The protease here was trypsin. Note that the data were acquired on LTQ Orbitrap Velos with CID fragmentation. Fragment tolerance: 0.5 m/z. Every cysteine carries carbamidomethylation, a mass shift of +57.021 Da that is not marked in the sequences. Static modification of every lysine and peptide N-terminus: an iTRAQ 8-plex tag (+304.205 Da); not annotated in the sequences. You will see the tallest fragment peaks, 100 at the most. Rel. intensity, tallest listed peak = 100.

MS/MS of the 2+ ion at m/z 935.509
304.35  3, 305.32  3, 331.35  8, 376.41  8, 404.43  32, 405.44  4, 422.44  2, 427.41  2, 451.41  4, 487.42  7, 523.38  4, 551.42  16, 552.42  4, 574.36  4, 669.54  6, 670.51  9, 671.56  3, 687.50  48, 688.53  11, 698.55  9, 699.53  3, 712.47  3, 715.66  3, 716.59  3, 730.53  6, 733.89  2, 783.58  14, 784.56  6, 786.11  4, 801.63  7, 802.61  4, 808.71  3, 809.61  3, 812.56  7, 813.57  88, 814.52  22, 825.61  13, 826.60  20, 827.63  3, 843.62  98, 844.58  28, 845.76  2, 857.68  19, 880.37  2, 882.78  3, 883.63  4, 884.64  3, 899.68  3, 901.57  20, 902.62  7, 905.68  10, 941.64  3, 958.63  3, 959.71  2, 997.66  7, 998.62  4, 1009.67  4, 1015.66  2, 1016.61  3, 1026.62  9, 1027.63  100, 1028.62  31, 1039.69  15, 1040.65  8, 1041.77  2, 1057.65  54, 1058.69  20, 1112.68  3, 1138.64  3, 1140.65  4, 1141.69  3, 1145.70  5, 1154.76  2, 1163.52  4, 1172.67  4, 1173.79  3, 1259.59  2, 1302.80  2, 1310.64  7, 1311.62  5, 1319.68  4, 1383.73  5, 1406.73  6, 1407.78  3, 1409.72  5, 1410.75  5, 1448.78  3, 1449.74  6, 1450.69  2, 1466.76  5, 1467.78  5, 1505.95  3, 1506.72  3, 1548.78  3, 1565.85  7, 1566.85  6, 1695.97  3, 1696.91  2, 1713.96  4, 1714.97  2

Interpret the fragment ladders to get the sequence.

With m/z 935.509 and charge 2+, the precursor has a neutral mass of 1869.003 Da.

Beginning at water plus a proton (19.018), read the y ions from the C-terminus:
y ion 331.35: +312.33 = a gap consistent with R + R
y ion 487.42: +156.07 = R
y ion 730.53: +243.11 = a gap that could be D + Q, or E + N, or G + W, or R + S
y ion 843.62: +113.09 = L/I
y ion 958.63: +115.01 = D
y ion 1057.65: +99.02 = V
y ion 1172.67: +115.02 = D
y ion 1466.76: +294.09 = a gap that could be F + F, or F + M(+15.99), or M + Y, or M(+15.99) + M(+15.99)
Going from the last y ion to the whole peptide (MH+): 403.25 = V with the terminal +304.21

b series, read from the N-terminus, starting from a proton (1.007):
b1 404.43: +403.42 = V with the terminal +304.21
b2 551.42: +146.99 = F
b3 698.55: +147.13 = F
b4 813.57: +115.02 = D
b6 1027.63: +214.06 = a gap that could be D + V, or L/I + T
b7 1140.65: +113.02 = L/I
b ion 1383.73: +243.08 = a gap that could be D + Q, or E + N, or G + W, or R + S
b ion 1695.97: +312.24 = a gap consistent with R + R
Last b ion to MH+ minus water: 156.03 = R

From b 1695.97, y 331.35 and the neutral mass: 156.30 = a gap that could be R, or G + V

Reading, N- to C-terminus: VFFDVDL[243.08 Da]R[156.30 Da]R (unresolved stretches are given as masses). Each L may be isoleucine.

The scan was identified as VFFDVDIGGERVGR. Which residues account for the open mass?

- GGE: calculated 243.086, observed 243.08
- VG: calculated 156.090, observed 156.30
Total: 1869.005 Da calculated, 1869.003 Da from the precursor.

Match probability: 99%
Peaks accounted for: 1027.63 (b6), 843.62 (y8), 813.57 (b4), 1057.65 (y10), 404.43 (b1), 1028.62 (b6 isotope), 844.58 (y8 isotope), 814.52 (b4 isotope), 826.60 (y8-NH3), 1058.69 (y10 isotope), 551.42 (b2), 1039.69 (y10-H2O), 825.61 (y8-H2O), 670.51 (a3), 698.55 (b3), 376.41 (a1), 331.35 (y3), 487.42 (y4), 730.53 (y7), 1466.76 (y13), 1467.78 (y13 isotope), 1383.73 (b10), 1140.65 (b7), 523.38 (a2), 1009.67 (b6-H2O), 552.42 (b2 isotope), 405.44 (b1 isotope), 1172.67 (y11), 827.63 (y8-NH3 isotope), 958.63 (y9), 1173.79 (y11 isotope), 699.53 (b3 isotope), 712.47 (y7-H2O), 1695.97 (b13), 1141.69 (b7 isotope), 941.64 (y9-NH3), 1448.78 (y13-H2O), 1154.76 (y11-H2O), 1696.91 (b13 isotope), 1302.80 (y12-NH3), 959.71 (y9 isotope)